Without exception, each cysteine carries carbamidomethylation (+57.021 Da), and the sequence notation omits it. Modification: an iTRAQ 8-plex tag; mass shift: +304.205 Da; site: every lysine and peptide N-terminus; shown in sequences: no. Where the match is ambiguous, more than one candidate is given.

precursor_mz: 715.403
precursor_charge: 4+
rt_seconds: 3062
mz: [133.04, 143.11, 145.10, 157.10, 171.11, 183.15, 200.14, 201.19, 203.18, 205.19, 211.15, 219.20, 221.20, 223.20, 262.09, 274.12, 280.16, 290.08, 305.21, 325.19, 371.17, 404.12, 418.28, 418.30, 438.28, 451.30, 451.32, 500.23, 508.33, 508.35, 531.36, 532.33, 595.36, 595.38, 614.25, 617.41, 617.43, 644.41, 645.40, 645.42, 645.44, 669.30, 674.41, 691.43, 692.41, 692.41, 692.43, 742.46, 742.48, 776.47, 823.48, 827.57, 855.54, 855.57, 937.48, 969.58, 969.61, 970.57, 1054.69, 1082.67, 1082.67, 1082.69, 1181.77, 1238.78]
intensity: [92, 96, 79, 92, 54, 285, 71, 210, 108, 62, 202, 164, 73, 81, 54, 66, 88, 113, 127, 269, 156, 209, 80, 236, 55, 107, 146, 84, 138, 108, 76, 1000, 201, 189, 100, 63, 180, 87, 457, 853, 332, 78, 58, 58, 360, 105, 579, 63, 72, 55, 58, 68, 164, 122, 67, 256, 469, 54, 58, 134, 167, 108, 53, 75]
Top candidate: LNLPINIVGLAPLCENMPSGK
Confidence: very high
Modifications: only the fixed ones
Monoisotopic mass: 2857.6019 Da
Matched intensity: 48%
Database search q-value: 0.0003
Source protein: Cytosol aminopeptidase (LAP3, A0ABI7ZES9)
Position in protein: 340-360
Observed mass: 2857.583 Da
Fragment assignments: 532.33 is b2, 645.42 is b3, 692.43 is y4, 969.61 is b6, 418.30 is b1, 404.12 is int. CEN, 595.38 is y3, 617.43 is a3, 371.17 is int. PLC, 451.32 is y1, 305.21 is intact tag, 855.57 is b5, 1082.69 is b7, 508.35 is y2, 133.04 is Imm-C(cam), 1238.78 is b9, 742.48 is b4, 827.57 is a5, 823.48 is y5, 674.41 is y4-H2O, 1054.69 is a7, 1181.77 is b8

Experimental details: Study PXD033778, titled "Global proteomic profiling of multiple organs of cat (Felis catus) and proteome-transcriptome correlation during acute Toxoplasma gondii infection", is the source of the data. Species: Felis catus. Digestion of the proteins employed trypsin. The mass spectrometer used for acquisition was TripleTOF 5600.